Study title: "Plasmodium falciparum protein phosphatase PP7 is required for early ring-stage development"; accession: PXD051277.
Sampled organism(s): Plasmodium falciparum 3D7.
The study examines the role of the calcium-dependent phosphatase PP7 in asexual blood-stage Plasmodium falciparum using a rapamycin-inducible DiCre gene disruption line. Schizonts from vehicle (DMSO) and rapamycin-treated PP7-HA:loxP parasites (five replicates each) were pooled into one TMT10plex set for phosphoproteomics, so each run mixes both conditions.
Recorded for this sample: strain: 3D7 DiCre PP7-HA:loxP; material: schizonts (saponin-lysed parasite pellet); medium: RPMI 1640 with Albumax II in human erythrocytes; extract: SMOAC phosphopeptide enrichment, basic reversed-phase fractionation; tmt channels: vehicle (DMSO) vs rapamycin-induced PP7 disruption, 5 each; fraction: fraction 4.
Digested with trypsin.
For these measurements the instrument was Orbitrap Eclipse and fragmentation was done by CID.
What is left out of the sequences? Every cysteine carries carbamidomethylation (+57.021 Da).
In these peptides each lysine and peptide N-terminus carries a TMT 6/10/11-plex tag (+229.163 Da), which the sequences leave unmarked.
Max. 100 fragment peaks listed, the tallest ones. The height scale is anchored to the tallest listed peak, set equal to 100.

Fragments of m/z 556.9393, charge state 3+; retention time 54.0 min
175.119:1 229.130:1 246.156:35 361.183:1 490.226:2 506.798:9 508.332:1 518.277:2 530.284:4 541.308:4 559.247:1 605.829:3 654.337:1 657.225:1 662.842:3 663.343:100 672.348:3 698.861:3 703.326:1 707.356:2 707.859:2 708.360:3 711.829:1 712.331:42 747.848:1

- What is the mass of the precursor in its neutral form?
  1667.796 Da, which is the difference m/z − 1.00728 multiplied by 3.

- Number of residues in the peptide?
  9 residues long.

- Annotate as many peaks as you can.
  {"y1": 175.119, "y2": 246.156, "y3": 361.183, "y4": 490.226, "y5": 657.225, "b4^2": 506.798, "b7^2": 712.331, "b8^2": 747.848, "y2-NH3": 229.130, "y5-H3PO4": 559.247, "b5-H3PO4^2": 541.308, "b6-H3PO4^2": 605.829, "b7-H3PO4^2": 663.343, "b7-H2O^2": 703.326, "b8-H3PO4^2": 698.861}

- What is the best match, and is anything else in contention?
  YKFDS[+79.9663]EDAR 0.99

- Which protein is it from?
  Vacuolar iron transporter (VIT, Q8I5I0), residues 136 to 144.